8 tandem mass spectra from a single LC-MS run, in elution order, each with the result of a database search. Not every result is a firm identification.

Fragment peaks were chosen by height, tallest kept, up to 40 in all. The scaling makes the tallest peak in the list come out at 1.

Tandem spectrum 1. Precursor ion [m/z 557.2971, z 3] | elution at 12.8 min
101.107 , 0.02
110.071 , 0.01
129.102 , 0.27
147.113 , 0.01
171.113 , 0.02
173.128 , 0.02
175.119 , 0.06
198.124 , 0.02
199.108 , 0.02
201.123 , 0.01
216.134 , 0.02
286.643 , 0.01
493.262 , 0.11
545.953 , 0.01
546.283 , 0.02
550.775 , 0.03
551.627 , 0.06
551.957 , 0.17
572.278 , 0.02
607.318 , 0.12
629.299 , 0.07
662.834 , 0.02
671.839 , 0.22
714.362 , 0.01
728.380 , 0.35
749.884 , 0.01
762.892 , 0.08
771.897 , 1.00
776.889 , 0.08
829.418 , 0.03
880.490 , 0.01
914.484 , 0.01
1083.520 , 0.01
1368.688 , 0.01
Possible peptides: unassigned

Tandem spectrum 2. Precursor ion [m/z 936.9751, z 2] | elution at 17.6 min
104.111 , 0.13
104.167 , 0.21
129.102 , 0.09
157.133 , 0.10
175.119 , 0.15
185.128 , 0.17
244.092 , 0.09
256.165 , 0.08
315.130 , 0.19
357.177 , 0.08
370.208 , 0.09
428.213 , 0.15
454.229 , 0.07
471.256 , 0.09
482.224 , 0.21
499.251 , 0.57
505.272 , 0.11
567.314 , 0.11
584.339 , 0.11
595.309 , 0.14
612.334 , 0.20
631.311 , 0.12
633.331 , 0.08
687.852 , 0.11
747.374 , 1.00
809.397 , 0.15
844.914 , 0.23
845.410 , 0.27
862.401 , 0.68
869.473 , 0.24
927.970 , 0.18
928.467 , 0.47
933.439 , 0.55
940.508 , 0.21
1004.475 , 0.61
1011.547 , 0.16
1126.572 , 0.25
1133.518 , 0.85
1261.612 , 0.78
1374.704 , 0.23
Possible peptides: no confident match

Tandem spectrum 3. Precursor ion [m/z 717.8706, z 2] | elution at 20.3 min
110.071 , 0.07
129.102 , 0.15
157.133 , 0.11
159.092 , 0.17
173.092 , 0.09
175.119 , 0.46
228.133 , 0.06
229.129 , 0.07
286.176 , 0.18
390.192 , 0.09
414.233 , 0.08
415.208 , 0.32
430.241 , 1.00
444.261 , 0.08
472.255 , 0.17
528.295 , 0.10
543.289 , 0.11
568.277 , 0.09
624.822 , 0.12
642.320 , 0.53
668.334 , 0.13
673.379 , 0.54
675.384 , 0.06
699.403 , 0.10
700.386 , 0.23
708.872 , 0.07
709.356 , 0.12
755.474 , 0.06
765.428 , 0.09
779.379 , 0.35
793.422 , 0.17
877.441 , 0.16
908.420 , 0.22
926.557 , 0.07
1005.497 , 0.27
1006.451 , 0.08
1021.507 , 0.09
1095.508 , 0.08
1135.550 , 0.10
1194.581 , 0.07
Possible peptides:
1. VSLNLEHPDPSAR - 75%
2. VSLNLEHPDPASR - 20%
Peaks accounted for (first sequence): {"y4": 430.241, "y6": 642.320, "y1": 175.119, "y7": 779.379, "b9": 1005.497, "y8": 908.420, "b7": 793.422, "y12²⁺": 668.334, "parent-NH3²⁺": 709.356, "y11²⁺": 624.822, "y10": 1135.550, "y9": 1021.507, "a7": 765.428, "y7²⁺": 390.192, "y10²⁺": 568.277, "b4": 414.233, "parent-H2O²⁺": 708.872, "y2-NH3": 229.129, "immonium H": 110.071, "int(LN)": 228.133}

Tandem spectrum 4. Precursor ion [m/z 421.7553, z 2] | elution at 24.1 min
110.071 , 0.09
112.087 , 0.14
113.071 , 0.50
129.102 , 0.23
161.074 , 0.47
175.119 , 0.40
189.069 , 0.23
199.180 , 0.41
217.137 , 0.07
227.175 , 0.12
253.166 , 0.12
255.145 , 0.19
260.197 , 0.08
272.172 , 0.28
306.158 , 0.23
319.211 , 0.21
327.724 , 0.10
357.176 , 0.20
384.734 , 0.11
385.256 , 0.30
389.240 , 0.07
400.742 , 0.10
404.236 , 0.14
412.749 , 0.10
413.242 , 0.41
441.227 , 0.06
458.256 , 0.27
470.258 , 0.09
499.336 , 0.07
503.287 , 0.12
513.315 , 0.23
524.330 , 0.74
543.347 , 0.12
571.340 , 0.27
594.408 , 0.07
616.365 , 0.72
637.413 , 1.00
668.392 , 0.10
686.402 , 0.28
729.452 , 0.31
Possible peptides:
1. CVVRLPR - 25%
2. none of these - 75%
Peaks accounted for: {"y4-NH3": 524.330, "parent-NH3²⁺": 413.242, "y1": 175.119, "y3": 385.256, "y2": 272.172, "b4": 458.256, "b5": 571.340, "y2-NH3": 255.145, "immonium R-NH3": 112.087, "a5": 543.347, "b6": 668.392, "parent-H2O²⁺": 412.749, "b4-NH3": 441.227}
Probable co-eluting peptide: IILNELK [z=2] - b2 227.175, y2 260.197, y3 389.240, y4 503.287, y5 616.365, y6 729.452

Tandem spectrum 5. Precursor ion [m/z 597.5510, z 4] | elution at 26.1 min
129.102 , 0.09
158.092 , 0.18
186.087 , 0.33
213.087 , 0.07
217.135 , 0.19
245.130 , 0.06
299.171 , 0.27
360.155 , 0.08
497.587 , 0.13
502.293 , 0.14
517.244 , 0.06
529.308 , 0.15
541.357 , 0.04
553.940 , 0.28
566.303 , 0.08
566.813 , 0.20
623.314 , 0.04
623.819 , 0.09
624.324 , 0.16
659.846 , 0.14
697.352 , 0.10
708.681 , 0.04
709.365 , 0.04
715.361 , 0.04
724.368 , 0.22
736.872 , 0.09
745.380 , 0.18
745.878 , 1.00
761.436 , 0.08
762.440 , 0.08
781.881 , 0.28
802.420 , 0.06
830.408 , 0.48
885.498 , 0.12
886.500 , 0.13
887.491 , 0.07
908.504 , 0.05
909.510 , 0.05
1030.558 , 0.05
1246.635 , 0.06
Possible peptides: none found

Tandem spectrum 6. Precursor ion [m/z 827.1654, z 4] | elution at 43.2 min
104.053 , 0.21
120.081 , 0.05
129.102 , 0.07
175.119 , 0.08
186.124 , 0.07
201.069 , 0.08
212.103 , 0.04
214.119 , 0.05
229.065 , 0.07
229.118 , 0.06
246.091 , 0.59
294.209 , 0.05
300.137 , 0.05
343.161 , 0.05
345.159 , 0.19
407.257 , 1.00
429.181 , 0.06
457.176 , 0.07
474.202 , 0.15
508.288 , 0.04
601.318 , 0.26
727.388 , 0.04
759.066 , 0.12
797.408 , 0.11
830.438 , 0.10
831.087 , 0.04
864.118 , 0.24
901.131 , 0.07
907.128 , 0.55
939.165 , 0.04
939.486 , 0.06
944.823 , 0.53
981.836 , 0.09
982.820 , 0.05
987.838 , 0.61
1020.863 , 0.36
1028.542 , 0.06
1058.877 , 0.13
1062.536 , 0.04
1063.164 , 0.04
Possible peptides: no confident match

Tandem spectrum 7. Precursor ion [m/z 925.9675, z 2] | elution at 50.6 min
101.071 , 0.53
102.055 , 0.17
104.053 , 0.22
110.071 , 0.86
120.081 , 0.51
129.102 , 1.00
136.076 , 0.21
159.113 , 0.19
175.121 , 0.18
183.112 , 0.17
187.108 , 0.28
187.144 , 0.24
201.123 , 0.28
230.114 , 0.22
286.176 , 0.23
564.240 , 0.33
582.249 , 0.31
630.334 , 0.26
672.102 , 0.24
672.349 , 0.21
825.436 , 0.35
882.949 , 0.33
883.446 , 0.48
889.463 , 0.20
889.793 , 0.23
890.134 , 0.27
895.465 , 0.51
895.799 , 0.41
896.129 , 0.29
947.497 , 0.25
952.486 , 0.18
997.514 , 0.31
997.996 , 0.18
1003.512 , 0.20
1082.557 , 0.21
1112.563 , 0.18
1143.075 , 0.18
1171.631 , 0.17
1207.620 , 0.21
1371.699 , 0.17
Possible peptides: no reliable match

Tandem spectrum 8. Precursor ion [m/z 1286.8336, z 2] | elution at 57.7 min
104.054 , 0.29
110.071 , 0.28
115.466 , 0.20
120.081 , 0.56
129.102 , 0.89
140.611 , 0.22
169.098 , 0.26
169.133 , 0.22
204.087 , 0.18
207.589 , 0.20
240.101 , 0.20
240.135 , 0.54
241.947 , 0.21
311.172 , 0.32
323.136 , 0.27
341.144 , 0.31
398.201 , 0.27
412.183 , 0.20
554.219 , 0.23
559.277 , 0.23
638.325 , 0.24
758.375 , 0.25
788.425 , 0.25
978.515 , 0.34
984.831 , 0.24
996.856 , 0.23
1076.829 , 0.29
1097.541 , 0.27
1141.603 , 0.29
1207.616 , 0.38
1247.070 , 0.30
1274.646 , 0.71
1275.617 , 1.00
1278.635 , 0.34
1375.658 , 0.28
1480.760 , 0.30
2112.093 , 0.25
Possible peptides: no confident match

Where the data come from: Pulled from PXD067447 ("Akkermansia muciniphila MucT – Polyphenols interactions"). Biological source: Akkermansia muciniphila ATCC BAA-835. Recorded for this sample: strain: MucT (ATCC BAA-835); material: cells; medium: basal medium; treatment: vehicle control; time: 21 h. Proteolytic enzyme: trypsin. Spectra were acquired by HCD fragmentation; the instrument was Orbitrap Exploris 480.